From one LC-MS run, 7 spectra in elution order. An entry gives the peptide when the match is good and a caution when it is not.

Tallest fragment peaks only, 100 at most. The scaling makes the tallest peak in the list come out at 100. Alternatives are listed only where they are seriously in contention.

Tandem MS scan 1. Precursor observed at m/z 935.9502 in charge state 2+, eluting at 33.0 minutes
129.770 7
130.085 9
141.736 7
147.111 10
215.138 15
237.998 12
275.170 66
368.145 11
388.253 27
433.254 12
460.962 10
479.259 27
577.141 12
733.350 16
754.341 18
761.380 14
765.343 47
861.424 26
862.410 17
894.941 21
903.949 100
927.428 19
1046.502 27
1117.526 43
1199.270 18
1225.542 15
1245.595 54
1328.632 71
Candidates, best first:
1. EIVHM[+15.9949]QAGQC[+71.0371]GNQIGAK, 0.70
Fragment assignments:
147.11: y1
275.17: y3
388.25: y4
861.42: y8
1046.50: y10
1117.53: y11
1245.60: y12
765.34: y14^2
479.26: b4
754.34: b6
130.09: y1-17
1328.63: y13-64
733.35: y14-64^2
215.14: a2
903.95: p-64^2
927.43: p-17^2

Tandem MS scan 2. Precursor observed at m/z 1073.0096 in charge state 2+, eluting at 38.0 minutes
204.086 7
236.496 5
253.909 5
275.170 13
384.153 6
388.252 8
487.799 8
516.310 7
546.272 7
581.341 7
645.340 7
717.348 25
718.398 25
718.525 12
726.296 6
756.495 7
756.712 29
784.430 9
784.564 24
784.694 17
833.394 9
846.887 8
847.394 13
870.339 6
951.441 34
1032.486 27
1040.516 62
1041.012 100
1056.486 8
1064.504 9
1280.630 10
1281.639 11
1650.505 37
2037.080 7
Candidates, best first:
1. M[+15.9949]REIVHMQAGQC[+57.0215]GNQIGAK selected as M+1, 0.85
Fragment assignments:
275.17: y3
388.25: y4
516.31: y5
847.39: y8
1032.49: y10
546.27: b4
645.34: b5
581.34: b5-64
718.40: b6-64

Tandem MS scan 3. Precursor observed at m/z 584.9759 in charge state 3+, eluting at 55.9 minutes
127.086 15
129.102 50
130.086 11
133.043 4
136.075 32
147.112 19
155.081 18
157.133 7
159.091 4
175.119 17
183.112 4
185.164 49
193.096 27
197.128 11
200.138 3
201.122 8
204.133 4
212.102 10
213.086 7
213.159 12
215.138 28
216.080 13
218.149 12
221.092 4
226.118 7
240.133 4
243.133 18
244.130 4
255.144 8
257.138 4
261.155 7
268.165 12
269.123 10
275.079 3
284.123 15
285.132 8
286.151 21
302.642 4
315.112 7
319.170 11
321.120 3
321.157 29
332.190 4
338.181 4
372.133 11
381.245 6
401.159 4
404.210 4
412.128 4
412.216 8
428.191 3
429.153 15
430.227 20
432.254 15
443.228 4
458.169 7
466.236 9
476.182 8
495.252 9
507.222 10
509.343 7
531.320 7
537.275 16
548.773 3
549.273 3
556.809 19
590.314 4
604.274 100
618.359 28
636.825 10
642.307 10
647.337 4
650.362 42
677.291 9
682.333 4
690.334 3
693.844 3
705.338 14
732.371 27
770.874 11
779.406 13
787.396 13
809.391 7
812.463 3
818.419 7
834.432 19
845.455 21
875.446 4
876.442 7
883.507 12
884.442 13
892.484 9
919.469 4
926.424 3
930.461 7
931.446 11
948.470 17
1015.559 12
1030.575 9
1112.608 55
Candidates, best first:
1. LVGPNC[+57.0215]PGIIKPGEC[+71.0371]K, 0.75
Fragment assignments:
147.11: y1
321.16: y2
507.22: y4
604.27: y5
302.64: y5^2
732.37: y6
845.46: y7
1015.56: y9
1112.61: y10
556.81: y10^2
636.83: y11^2
693.84: y12^2
495.25: y13^3
770.87: y14^2
213.16: b2
129.10: y1-18
130.09: y1-17
185.16: a2
268.17: int PGI
269.12: int GPN
284.12: int PGE
315.11: int C[+57.0215]PG
372.13: int PNC[+57.0215]
412.22: int KPGE
429.15: int GPNC[+57.0215]
458.17: int PGEC[+71.0371]
509.34: int PGIIK
133.04: immonium C(cam)

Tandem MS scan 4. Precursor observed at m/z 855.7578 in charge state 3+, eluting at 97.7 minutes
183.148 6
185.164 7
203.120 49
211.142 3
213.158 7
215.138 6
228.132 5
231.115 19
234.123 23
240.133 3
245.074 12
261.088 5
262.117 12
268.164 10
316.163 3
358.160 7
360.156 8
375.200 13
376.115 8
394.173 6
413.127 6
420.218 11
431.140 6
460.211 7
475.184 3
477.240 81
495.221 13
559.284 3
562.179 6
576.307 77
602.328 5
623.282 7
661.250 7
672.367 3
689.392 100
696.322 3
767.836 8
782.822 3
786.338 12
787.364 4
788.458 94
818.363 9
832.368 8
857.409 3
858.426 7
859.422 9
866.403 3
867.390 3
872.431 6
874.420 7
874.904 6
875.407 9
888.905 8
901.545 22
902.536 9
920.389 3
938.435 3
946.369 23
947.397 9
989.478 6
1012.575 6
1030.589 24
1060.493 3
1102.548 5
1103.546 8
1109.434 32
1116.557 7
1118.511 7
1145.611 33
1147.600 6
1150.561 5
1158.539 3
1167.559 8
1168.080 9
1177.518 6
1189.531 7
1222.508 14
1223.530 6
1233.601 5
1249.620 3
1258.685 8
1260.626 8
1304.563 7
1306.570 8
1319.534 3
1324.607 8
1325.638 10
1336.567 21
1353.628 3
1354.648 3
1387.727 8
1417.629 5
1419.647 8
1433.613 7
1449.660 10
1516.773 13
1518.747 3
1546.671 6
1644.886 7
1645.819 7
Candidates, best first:
1. VMEDADMKKEEIDEIVLVGGSTR selected as M+1, 0.99
Fragment assignments:
420.22: y4
477.24: y5
576.31: y6
689.39: y7
788.46: y8
901.55: y9
1030.59: y10
1145.61: y11
1258.69: y12
1387.73: y13
1516.77: y14
1644.89: y15
1167.56: y21^2
231.12: b2
360.16: b3
475.18: b4
661.25: b6
920.39: b8
1177.52: b10
1306.57: b11
1419.65: b12
767.84: b13^2
832.37: b14^2
888.91: b15^2
938.44: b16^2
460.21: y5-17
559.28: y6-17
672.37: y7-17
1012.58: y10-18
203.12: a2
185.16: int IV-28
213.16: int IV
245.07: int ED
261.09: int ME
358.16: int EID
376.12: int MED
431.14: int EDAD

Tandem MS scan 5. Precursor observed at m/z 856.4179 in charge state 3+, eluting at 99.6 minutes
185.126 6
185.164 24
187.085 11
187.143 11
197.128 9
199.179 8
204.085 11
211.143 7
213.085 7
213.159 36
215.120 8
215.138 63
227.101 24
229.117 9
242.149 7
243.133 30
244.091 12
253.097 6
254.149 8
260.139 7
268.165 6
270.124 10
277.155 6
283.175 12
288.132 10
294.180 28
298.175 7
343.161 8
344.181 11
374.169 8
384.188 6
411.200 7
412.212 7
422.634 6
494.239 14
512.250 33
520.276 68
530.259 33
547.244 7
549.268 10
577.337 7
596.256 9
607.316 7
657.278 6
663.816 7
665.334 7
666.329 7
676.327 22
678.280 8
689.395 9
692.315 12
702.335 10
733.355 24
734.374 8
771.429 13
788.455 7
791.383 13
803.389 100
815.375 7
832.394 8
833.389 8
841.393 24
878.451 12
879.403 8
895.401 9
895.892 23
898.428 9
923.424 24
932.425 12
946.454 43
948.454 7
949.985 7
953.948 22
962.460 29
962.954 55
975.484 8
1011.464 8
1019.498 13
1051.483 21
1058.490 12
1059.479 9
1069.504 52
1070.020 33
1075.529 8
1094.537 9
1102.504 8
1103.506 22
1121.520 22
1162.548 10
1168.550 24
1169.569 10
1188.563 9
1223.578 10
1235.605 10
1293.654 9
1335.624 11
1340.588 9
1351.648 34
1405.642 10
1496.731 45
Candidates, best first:
1. ELWTIEITDNPGKHEPGEPEFK selected as M+1, 0.75
2. ELWTIEITDN[+0.9840]PGKHEPGEPEFK, 0.25
Fragment assignments for the first candidate:
294.18: y2
520.28: y4
803.39: y7
932.43: y8
1069.50: y9
1351.65: y12
676.33: y12^2
733.36: y13^2
841.39: y15^2
962.46: y17^2
1162.55: y20^2
243.13: b2
530.26: b4
277.16: y2-17
1051.48: y9-18
832.39: y15-18^2
953.95: y17-17^2
411.20: b3-18
512.25: b4-18
215.14: a2
283.18: int PGK
344.18: int TIE
374.17: int PEF
962.95: y17^2 isotope

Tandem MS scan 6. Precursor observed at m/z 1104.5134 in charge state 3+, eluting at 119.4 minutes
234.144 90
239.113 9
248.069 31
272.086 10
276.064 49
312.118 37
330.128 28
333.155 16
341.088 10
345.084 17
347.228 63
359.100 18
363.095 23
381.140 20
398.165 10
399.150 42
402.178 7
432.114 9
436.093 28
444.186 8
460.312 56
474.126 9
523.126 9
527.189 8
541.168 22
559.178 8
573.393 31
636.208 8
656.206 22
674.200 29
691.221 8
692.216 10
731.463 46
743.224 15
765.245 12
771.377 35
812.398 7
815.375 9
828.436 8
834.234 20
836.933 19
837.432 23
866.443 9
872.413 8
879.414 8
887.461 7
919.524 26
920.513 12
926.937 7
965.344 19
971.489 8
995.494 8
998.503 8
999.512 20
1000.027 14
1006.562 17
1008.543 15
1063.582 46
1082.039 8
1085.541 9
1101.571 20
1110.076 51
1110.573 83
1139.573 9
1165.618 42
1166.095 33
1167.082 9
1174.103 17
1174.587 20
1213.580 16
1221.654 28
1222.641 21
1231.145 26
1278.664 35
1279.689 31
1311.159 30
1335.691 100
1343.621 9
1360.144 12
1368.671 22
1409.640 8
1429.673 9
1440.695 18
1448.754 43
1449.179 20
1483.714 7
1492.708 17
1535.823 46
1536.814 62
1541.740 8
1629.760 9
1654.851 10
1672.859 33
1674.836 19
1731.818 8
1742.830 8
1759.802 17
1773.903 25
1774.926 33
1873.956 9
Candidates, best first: unidentified

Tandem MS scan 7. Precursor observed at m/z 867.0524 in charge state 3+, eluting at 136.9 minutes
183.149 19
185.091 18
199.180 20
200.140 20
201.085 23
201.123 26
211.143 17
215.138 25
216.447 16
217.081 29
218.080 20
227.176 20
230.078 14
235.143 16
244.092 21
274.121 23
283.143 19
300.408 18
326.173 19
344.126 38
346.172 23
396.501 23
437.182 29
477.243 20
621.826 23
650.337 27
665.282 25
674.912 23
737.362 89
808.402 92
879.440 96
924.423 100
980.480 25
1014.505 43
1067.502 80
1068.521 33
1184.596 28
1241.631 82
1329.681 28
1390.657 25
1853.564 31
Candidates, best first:
1. LC[+57.0215]YMALDFEQEMSTAASSSSLEK selected as M+1, 0.90
Fragment assignments:
650.34: y6
737.36: y7
808.40: y8
879.44: y9
980.48: y10
1067.50: y11
274.12: b2
437.18: b3

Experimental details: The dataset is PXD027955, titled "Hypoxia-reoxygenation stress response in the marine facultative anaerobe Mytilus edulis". Organism(s): Mytilus edulis. Protein cleavage by trypsin. These spectra were measured on Q Exactive.